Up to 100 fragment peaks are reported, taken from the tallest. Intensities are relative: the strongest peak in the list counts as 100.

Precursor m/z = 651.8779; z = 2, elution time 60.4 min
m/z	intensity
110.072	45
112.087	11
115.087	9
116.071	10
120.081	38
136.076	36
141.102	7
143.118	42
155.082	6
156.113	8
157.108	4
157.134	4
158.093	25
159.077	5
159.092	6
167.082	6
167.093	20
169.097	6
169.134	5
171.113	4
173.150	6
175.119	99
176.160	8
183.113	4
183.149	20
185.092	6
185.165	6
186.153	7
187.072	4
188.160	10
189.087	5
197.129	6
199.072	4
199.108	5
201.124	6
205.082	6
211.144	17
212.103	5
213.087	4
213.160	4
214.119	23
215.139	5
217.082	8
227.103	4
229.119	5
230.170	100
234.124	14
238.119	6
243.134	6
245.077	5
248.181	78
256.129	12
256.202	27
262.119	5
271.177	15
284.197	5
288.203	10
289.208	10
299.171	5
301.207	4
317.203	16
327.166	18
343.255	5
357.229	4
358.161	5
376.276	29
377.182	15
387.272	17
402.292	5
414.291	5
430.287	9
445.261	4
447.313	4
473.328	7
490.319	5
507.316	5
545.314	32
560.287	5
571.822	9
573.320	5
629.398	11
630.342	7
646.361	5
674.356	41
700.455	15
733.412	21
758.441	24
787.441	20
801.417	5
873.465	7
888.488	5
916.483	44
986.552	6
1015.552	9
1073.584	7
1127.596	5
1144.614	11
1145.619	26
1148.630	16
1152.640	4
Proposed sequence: [TMT6plex]-SLDEIEVLR
Estimated confidence: 99%
Calculated monoisotopic mass: 1301.7394 Da | Mass error: +1.4 ppm | Matched intensity: 39% | Backbone bonds with an ion: 8 of 8 | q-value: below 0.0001 | Measured neutral mass: 1301.741 Da
Peaks accounted for:
R-NH3 immonium	112.087
y1-H2O	157.108
y1-NH3	158.093
y1	175.119
whole tag	230.170
y2-NH3	271.177
y2	288.203
a1	289.208
b1	317.203
internal LDE	358.161
y3	387.272
a2	402.292
b2	430.287
b3	545.314
y5	629.398
a4	646.361
b4	674.356
y6	758.441
b5	787.441
y7	873.465
a6	888.488
b6	916.483
y8	986.552
b7	1015.552

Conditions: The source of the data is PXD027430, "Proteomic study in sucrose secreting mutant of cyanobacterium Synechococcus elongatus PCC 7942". Organism of origin: Synechococcus elongatus PCC 7942 = FACHB-805. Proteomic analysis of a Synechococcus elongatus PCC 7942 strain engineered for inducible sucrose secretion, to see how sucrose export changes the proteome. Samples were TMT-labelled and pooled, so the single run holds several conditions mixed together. Proteolysis was carried out with trypsin. The mass spectrometer used for acquisition was Q Exactive HF.